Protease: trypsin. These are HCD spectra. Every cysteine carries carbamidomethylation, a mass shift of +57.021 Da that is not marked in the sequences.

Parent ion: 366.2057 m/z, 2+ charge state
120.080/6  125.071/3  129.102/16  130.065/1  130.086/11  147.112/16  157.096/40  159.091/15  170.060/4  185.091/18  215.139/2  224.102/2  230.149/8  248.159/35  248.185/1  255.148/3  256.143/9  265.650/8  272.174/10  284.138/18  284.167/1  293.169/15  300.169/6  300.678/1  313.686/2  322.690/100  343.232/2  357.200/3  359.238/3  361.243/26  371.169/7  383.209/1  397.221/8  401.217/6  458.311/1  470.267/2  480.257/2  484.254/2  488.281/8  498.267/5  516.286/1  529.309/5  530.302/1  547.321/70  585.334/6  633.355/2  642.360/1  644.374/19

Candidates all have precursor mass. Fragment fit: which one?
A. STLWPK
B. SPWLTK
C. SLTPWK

It is B, SPWLTK. Matched b and y ions stand at 3 for A, 9 for B and 3 for C.

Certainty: 99%
Marked peaks:
- 147.11: y(1)
- 248.16: y(2)
- 361.24: y(3)
- 547.32: y(4)
- 644.37: y(5)
- 322.69: y(5)++
- 185.09: b(2)
- 371.17: b(3)
- 484.25: b(4)
- 129.10: y(1)-H2O
- 130.09: y(1)-NH3
- 230.15: y(2)-H2O
- 343.23: y(3)-H2O
- 529.31: y(4)-H2O
- 265.65: y(4)-NH3++
- 313.69: y(5)-H2O++
- 157.10: a(2)
- 357.20: p-H2O++
- 215.14: internal LT
- 256.14: internal PW-CO
- 272.17: internal WL-CO
- 284.14: internal PW
- 300.17: internal WL
- 383.21: internal WLT-H2O
- 397.22: internal PWL
- 401.22: internal WLT
- 498.27: internal PWLT
- 159.09: imm(W)